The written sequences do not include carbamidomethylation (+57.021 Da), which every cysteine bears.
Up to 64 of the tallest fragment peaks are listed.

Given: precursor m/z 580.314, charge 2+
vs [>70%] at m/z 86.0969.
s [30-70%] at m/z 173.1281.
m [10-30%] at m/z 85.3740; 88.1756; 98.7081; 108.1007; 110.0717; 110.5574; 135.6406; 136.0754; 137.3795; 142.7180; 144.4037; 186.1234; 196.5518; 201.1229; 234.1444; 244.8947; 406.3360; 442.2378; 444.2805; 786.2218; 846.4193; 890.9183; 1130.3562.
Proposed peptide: ISLASDEPLSK
Match confidence: 90%
PTMs: none | Calculated mass: 1158.6132 Da | Bond coverage: 4 of 10 | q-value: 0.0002 | From protein: long-chain-fatty-acid--CoA ligase (zgc:101540, A0A671VUI8) | Organism: Sparus aurata | Observed mass: 1158.613 Da
Labelled peaks: immonium L/I at 86.10, a2 at 173.13, b2 at 201.12, y2 at 234.14, y4 at 444.28, y8 at 846.42

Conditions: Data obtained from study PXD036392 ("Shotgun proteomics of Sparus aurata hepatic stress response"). Biological source: Sparus aurata. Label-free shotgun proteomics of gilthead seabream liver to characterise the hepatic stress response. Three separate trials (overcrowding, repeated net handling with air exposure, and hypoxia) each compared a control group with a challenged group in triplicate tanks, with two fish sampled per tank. Sample conditions: material: liver; trial: net handling; time: 45 days. Peptides were generated by digestion with trypsin. Spectra were acquired on Q Exactive.